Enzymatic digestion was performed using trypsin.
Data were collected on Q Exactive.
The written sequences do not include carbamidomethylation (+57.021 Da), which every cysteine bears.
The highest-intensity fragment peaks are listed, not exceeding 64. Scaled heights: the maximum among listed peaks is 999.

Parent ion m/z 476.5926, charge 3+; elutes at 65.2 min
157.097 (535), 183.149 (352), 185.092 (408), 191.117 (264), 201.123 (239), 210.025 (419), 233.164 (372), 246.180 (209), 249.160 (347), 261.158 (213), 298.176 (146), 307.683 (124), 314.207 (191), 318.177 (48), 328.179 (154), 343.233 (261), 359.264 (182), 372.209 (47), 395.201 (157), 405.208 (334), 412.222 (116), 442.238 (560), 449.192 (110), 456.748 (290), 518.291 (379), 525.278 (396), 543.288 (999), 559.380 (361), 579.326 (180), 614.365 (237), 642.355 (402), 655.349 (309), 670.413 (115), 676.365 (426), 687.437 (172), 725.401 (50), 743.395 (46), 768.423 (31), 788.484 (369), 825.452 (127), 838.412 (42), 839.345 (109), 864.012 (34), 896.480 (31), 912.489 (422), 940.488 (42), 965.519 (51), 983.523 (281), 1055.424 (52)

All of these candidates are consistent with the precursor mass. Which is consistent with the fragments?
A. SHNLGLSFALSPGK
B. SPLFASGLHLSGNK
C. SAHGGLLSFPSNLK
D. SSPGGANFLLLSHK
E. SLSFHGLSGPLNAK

B, which is SPLFASGLHLSGNK.

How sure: 99%
Peak annotations:
157.10 → a2
912.49 → y9
185.09 → b2
518.29 → y5
405.21 → y4
655.35 → y6
456.75 → y9 2+
983.52 → y10
261.16 → y2
395.20 → int(SGLH)
328.18 → y6 2+
298.18 → b3
825.45 → y8
965.52 → y10-H2O
318.18 → y3